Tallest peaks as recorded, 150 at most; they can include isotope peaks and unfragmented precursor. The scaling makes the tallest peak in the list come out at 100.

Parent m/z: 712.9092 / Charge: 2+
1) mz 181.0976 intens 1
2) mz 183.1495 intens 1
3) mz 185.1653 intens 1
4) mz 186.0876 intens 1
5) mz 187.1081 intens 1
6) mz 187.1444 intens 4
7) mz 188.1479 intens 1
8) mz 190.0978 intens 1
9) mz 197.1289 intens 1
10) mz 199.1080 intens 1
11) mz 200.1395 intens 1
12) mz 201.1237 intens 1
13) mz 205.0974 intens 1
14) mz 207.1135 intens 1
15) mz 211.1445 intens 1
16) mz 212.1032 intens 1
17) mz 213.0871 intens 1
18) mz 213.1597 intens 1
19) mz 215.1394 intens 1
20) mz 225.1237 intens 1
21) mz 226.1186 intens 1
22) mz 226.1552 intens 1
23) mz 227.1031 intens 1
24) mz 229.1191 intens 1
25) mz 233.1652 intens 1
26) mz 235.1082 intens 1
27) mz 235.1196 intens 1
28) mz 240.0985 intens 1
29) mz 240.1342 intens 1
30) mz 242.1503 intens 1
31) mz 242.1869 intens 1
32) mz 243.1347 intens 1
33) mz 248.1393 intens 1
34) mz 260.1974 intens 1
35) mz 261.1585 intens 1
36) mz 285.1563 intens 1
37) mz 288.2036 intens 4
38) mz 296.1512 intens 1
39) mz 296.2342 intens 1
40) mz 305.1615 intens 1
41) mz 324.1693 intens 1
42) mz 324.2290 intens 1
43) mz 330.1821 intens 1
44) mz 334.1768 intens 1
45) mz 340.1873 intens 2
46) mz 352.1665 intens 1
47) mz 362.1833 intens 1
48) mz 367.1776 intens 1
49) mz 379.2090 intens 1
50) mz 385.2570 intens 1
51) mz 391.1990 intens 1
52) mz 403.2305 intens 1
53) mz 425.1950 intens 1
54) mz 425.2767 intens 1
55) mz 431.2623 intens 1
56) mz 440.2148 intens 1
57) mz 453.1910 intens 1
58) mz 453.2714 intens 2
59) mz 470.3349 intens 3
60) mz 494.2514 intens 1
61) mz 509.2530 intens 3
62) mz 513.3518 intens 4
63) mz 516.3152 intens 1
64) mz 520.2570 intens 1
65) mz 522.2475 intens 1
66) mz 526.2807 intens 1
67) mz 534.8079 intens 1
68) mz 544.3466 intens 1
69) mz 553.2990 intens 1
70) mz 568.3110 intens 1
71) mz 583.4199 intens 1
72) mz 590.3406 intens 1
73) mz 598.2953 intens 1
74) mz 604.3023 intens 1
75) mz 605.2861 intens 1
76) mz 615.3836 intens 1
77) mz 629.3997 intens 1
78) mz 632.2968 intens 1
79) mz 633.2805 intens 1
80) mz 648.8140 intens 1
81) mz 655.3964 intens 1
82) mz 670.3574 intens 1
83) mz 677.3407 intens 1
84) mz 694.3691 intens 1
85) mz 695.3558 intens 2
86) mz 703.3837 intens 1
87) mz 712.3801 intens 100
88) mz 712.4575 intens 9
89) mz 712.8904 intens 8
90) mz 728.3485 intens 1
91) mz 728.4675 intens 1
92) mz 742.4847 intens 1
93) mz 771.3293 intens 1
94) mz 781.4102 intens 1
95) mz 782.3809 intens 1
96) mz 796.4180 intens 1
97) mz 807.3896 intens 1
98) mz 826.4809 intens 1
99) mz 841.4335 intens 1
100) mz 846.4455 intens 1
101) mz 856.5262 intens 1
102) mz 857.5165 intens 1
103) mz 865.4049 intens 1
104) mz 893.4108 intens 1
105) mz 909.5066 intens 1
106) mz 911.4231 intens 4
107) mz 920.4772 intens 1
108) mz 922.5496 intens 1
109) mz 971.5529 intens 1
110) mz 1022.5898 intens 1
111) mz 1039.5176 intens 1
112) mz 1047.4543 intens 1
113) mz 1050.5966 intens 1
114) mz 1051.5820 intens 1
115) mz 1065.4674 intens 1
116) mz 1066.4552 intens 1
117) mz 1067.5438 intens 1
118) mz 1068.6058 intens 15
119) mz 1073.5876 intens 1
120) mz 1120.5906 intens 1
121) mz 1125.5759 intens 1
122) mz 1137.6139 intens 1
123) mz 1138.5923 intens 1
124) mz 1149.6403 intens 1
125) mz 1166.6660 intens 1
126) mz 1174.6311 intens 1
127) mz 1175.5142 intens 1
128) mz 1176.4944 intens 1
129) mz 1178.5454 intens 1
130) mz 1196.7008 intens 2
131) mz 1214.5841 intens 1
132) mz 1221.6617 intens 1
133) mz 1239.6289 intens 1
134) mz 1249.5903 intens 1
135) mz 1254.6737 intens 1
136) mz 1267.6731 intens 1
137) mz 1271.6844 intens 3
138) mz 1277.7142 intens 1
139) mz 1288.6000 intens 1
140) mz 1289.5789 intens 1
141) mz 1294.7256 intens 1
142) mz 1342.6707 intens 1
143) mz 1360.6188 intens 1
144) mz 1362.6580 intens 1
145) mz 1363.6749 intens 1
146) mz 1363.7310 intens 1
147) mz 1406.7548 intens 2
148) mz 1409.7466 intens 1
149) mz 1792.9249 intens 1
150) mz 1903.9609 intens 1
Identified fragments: y2 (288.2036) | y3 (403.2305) | y4 (516.3152) | y5 (629.3997) | y6 (742.4847) | y7 (856.5262) | y8 (971.5529) | y9 (1068.6058) | y9(2+) (534.8079) | y10 (1196.7008) | y11(2+) (655.3964) | b2 (229.1191) | b7 (796.4180) | b8 (909.5066) | b9 (1022.5898) | b10 (1137.6139) | y9-H2O (1050.5966) | y9-NH3 (1051.5820) | y10-NH3(2+) (590.3406) | b3-NH3 (340.1873) | b10-NH3 (1120.5906) | a2 (201.1237) | internal PDNI (440.2148) | internal PDNIL (553.2990)
Suggested sequence: DIKPDNILIDIR [99%]
Formula: C63H109N17O20
Precursor error: +0.3 ppm
Matched intensity: 15%
Bonds covered: 10 of 11

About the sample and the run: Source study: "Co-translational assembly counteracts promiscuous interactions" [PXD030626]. Sample species: Saccharomyces cerevisiae. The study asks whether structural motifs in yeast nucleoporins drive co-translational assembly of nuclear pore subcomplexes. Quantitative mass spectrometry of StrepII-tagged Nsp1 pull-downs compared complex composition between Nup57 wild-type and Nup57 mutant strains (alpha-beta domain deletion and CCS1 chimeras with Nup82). Sample conditions: material: affinity pull-down eluate. Proteins were cut into peptides with trypsin. Spectra were acquired on Orbitrap Fusion Lumos. Multiply charged fragments may be listed at their singly charged m/z, since the data were charge-deconvoluted.